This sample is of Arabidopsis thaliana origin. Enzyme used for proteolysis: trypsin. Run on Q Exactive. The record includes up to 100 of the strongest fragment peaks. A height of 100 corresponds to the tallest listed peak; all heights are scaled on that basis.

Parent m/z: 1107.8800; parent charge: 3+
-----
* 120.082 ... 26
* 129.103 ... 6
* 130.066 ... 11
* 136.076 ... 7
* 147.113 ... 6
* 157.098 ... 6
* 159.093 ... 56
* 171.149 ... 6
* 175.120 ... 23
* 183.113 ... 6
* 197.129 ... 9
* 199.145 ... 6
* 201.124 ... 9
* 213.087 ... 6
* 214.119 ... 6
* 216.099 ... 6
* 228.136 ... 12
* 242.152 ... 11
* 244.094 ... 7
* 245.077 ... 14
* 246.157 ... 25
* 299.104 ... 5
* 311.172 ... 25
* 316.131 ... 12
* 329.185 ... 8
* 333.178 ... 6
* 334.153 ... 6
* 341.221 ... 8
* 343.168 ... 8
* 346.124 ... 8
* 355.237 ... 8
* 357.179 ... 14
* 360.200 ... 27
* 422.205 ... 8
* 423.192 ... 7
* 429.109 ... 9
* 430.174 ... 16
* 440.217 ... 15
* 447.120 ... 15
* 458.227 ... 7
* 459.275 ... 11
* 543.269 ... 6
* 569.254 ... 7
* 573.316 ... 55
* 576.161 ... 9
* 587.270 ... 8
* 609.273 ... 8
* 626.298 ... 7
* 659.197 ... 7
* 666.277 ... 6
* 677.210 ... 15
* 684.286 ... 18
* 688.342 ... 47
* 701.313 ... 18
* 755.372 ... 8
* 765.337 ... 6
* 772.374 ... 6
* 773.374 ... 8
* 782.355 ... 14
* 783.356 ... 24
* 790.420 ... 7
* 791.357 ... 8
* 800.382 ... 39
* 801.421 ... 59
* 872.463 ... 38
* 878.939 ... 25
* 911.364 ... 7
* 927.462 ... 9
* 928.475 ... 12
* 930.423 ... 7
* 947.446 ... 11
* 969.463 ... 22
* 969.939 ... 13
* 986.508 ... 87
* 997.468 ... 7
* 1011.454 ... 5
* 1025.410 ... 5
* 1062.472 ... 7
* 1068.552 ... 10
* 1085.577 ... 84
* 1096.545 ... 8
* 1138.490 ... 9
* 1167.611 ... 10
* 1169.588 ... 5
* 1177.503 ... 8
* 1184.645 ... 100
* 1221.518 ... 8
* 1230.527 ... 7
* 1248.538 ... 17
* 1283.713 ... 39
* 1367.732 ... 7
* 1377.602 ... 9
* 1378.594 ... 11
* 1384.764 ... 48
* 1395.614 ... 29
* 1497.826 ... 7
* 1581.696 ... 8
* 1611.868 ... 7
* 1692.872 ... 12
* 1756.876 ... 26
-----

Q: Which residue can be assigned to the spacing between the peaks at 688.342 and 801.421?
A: Observed difference: 113.079. Matching residue: leucine or isoleucine (L/I). Residue mass: 113.084.

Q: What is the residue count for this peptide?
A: 30 residues in total.

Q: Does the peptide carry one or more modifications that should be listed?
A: Nope.

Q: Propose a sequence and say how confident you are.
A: VGAETENVFDDAFWENLTVVVNALDNVNAR - 99%

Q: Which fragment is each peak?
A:
* 120.082 = Imm-F
* 129.103 = a2
* 157.098 = b2
* 159.093 = Imm-W
* 171.149 = internal-VV-CO
* 175.120 = y1
* 183.113 = internal-TV-H2O
* 199.145 = internal-VV
* 201.124 = internal-TV
* 214.119 = internal-NV
* 216.099 = internal-EN-CO
* 228.136 = b3
* 244.094 = internal-EN
* 246.157 = y2
* 316.131 = internal-WE
* 329.185 = a4
* 357.179 = b4
* 360.200 = y3
* 430.174 = internal-WEN
* 440.217 = b5-H2O
* 458.227 = b5
* 459.275 = y4
* 569.254 = b6-H2O
* 573.316 = y5
* 587.270 = b6
* 684.286 = b7-NH3
* 688.342 = y6
* 701.313 = b7
* 783.356 = b8-NH3
* 800.382 = b8
* 801.421 = y7
* 872.463 = y8
* 930.423 = b9-NH3
* 947.446 = b9
* 986.508 = y9
* 1062.472 = b10
* 1068.552 = y10-NH3
* 1085.577 = y10
* 1167.611 = y11-NH3
* 1177.503 = b11
* 1184.645 = y11
* 1230.527 = b12-H2O
* 1248.538 = b12
* 1283.713 = y12
* 1367.732 = y13-NH3
* 1377.602 = b13-H2O
* 1378.594 = b13-NH3
* 1384.764 = y13
* 1395.614 = b13
* 1581.696 = b14

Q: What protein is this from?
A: Ubiquitin-activating enzyme E1 1 (UBA1, P93028), residues 576 to 605 (not unique: other genes encoding it, 3).